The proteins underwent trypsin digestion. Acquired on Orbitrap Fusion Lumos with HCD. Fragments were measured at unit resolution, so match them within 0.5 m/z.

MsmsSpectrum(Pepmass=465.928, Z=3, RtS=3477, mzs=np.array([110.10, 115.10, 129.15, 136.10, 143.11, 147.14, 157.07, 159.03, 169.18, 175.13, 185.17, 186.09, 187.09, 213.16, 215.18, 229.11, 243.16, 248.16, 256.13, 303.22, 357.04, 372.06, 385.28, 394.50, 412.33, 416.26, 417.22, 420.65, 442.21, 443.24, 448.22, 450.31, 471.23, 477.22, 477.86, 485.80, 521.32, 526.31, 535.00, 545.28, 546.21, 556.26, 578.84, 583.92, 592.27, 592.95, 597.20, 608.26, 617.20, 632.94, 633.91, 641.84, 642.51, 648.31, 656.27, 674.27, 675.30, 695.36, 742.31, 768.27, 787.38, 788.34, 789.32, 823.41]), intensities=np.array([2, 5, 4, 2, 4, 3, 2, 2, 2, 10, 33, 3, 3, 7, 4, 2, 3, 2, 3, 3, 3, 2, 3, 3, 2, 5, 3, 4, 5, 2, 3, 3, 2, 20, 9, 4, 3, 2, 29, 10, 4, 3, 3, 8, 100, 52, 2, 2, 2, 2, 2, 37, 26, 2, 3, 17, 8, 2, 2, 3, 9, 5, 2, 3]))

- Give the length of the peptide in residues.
  Number of residues: 12.

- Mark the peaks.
  175.13 -> y1 +R; 442.21 -> y4 +PVA; 477.22 -> y8^2; 535.00 -> y9^2 +D; 592.27 -> y10^2 +D; 641.84 -> y11^2 +V; 213.16 -> b2 +LV; 185.17 -> a2

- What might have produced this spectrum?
  LVDDIQRNPVAR - 0.99

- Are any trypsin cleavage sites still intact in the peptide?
  Count: 1. Location: after R7.

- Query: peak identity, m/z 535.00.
  The ion observed at m/z 535.00 is y9^2. It represents the last 9 residues (DIQRNPVAR), charge 2+.

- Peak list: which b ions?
  b2.